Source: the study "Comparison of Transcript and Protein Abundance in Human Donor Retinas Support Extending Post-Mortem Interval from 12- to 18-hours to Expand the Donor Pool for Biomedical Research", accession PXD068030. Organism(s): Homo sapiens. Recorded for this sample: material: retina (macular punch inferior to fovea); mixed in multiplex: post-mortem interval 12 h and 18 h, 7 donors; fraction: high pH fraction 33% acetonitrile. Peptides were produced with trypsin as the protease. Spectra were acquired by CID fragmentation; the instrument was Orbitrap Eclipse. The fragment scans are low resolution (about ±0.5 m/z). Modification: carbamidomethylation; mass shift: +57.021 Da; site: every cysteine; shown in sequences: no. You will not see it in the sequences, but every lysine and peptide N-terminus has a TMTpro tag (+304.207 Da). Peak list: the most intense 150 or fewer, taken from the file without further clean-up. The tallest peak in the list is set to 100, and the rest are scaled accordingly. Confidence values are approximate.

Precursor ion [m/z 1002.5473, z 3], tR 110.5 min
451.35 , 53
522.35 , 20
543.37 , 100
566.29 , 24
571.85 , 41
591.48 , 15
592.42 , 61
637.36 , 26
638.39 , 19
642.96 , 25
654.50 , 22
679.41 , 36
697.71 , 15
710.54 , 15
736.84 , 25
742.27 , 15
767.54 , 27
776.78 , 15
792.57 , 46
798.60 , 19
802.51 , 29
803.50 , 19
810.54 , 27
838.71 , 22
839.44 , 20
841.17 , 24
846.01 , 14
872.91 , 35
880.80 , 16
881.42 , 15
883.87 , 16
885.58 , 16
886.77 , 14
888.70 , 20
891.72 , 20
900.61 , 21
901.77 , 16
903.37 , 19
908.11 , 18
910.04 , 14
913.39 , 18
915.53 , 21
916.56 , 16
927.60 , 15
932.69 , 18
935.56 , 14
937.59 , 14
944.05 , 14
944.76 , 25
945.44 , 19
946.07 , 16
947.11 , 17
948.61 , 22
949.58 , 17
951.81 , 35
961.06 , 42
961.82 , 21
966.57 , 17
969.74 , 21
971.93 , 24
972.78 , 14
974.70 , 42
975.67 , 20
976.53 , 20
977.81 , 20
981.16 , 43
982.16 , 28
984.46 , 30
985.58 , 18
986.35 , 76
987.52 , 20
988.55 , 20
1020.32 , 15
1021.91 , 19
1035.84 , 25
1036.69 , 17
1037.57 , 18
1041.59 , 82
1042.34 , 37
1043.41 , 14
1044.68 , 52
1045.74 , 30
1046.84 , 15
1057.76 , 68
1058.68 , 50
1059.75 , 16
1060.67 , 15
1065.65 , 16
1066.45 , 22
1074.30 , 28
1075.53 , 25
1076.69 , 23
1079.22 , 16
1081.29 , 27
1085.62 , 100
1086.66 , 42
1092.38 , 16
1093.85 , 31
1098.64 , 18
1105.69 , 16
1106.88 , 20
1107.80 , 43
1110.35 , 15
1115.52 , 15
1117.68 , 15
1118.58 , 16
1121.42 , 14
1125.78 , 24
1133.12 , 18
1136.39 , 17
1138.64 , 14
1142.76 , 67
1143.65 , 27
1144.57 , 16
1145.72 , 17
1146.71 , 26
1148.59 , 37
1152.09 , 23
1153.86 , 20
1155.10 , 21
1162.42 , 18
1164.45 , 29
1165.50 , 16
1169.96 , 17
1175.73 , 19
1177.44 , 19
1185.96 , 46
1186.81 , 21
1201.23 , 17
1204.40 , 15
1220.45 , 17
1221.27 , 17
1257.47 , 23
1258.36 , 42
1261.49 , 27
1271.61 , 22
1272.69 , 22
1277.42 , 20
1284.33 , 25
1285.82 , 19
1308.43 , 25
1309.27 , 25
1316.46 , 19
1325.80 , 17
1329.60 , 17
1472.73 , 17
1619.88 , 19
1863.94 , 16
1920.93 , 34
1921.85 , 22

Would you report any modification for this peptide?
The answer is no.

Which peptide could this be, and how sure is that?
{"SSIPILCSYFFDEGPPVLLDK": "99%"}

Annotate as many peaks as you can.
y1 451.35, y7++ 543.37, y2 566.29, y8++ 571.85, b3 592.42, y3 679.41, b10++ 736.84, y11++ 767.54, y4 792.57, b5 802.51, b5 isotope 803.50, b11++ 810.54, y12++ 841.17, y5 891.72, b6 915.53, b6 isotope 916.56, b13++ 932.69, b14++ 961.06, y7 1085.62, y7 isotope 1086.66, b17++ 1107.80, y8 1142.76, y8 isotope 1143.65, b9 1325.80, b10 1472.73, b11 1619.88, b13 1863.94, b14 1920.93, b14 isotope 1921.85

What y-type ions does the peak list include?
y1, y2, y3, y4, y5, y7, y8, y11 and y12.

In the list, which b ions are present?
b3, b5, b6, b9, b10, b11, b13, b14 and b17.

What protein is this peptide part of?
Retinol-binding protein 3 (RBP3, P10745), residues 1090 to 1110.